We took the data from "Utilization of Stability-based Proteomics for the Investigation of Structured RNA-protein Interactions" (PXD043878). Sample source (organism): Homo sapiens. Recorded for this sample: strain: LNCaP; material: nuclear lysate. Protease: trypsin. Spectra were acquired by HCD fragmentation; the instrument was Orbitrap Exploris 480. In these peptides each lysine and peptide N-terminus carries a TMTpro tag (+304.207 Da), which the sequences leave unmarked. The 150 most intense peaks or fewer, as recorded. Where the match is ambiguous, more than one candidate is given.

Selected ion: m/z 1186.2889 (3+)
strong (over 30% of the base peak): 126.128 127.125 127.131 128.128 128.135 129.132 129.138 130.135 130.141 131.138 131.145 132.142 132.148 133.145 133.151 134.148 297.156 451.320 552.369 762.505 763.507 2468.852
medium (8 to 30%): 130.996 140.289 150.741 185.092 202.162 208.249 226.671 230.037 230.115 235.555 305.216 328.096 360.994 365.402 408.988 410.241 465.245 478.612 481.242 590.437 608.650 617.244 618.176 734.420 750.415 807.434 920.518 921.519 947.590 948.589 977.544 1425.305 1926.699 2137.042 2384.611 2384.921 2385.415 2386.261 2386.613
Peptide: M(+15.99)GQLGLGNQTDAVPSPAQIMYN(+0.98)GQPITK selected as M+2
Confidence: fair, 65%
Also possible: M(+15.99)GQLGLGNQTDAVPSPAQIMYNGQPITK selected as M+3, speculative, 10%; M(+15.99)GQLGLGN(+0.98)QTDAVPSPAQIMYNGQPITK selected as M+2, speculative, 5%; something else, speculative, 20%
Organism: Homo sapiens
Peak identities (first sequence):
  126.128 tag reporter
  127.125 tag reporter
  127.131 tag reporter
  128.128 tag reporter
  128.135 tag reporter
  129.132 tag reporter
  129.138 tag reporter
  130.135 tag reporter
  130.141 tag reporter
  131.138 tag reporter
  131.145 tag reporter
  132.142 tag reporter
  132.148 tag reporter
  133.145 tag reporter
  133.151 tag reporter
  134.148 tag reporter
  297.156 internal PAQ
  305.216 intact tag
  410.241 internal PAQI
  451.320 y1
  481.242 internal PSPAQ
  552.369 y2
  750.415 b4
  762.505 y4
  763.507 y4 isotope
  807.434 b5
  920.518 b6
  921.519 b6 isotope
  947.590 y6
  948.589 y6 isotope
  977.544 b7